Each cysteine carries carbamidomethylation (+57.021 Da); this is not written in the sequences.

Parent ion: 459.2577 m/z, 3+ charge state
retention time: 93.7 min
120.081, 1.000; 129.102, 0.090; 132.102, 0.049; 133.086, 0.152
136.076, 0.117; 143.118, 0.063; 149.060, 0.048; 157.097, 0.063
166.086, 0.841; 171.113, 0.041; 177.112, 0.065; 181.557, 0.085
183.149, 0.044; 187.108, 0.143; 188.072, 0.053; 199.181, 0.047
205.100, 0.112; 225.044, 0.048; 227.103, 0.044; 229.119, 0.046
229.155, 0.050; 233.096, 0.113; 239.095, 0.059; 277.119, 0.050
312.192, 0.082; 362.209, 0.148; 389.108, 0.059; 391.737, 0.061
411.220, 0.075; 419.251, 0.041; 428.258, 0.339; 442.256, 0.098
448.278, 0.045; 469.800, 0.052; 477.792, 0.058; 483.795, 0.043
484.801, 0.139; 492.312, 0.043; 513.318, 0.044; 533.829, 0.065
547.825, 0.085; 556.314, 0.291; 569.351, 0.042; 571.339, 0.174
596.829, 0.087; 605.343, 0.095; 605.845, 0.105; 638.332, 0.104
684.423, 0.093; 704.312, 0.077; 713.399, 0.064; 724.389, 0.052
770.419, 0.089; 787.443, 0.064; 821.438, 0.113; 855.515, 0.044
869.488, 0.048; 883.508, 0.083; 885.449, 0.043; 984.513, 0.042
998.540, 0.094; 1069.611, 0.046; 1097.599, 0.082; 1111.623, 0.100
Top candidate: ERVKAEGILDVF
How sure: leaning
Lower-ranked matches: ERVKAEGLLDVF, doubtful
Peak labels, assuming the first:
mz,ion
166.086,y1
513.318,b4
713.399,b6
770.419,b7
883.508,b8
442.256,b8²⁺
1111.623,b10
556.314,b10²⁺
605.845,b11²⁺
855.515,a8
143.118,int(GI-CO)
171.113,int(GI)
229.119,int(LD)
120.081,imm. F

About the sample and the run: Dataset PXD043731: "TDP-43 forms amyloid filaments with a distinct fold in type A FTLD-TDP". Sample organism: Homo sapiens. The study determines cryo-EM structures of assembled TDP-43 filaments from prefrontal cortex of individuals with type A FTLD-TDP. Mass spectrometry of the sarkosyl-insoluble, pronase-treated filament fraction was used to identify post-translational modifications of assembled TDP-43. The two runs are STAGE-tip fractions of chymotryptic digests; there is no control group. The protein sample was treated with chymotrypsin for digestion. Acquisition: HCD on Orbitrap Eclipse.